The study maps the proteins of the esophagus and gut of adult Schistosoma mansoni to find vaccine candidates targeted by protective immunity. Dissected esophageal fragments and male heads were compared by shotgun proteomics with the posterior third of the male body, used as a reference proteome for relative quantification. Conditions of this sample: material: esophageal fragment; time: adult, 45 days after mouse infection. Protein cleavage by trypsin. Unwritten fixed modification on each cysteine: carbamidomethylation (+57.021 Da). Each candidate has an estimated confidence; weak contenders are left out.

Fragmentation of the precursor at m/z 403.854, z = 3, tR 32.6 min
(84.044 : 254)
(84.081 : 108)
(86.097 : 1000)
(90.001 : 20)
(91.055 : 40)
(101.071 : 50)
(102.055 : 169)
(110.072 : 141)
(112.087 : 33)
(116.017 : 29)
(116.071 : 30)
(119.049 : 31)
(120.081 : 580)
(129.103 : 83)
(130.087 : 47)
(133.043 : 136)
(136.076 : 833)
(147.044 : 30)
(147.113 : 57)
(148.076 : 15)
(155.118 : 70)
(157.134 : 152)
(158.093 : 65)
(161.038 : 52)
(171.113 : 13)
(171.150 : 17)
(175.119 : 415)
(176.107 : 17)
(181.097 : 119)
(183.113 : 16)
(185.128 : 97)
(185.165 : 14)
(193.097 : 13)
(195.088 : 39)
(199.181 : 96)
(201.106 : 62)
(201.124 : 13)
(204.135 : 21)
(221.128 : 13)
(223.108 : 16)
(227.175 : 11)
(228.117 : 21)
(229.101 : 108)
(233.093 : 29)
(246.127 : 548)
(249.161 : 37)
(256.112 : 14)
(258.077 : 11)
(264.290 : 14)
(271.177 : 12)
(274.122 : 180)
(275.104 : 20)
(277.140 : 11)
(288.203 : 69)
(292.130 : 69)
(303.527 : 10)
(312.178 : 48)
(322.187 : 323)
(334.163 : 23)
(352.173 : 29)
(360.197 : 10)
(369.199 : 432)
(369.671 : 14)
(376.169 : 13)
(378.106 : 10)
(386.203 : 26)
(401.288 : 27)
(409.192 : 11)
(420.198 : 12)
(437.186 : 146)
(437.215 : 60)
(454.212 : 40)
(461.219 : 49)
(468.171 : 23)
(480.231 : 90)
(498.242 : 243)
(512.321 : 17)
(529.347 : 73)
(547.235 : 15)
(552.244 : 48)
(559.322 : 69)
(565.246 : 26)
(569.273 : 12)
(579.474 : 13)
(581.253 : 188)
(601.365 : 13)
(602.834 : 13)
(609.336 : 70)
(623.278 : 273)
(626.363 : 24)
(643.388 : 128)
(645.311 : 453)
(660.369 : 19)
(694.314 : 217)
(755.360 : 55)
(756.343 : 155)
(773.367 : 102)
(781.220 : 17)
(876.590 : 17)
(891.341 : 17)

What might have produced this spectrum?
CLYQFEGHR
ID confidence: 99%

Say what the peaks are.
84.044: Imm-E-H2O, 86.097: Imm-L/I, 101.071: Imm-Q, 102.055: Imm-E, 110.072: Imm-H, 112.087: Imm-R-NH3, 120.081: Imm-F, 133.043: a1, 136.076: Imm-Y, 158.093: y1-NH3, 175.119: y1, 195.088: int. GH, 246.127: a2, 256.112: b2-H2O, 274.122: b2, 292.130: int. YQ, 312.178: y2, 352.173: y3-NH3, 369.199: y3, 409.192: a3, 437.186: b3, 480.231: y4-H2O, 498.242: y4, 547.235: b4-H2O, 565.246: b4, 645.311: y5, 755.360: y6-H2O, 756.343: y6-NH3, 773.367: y6
Probable co-eluting peptide: LAADDFR [z=2] - 185.128: b2, 322.187: y2, 437.215: y3, 552.244: y4, 623.278: y5, 694.314: y6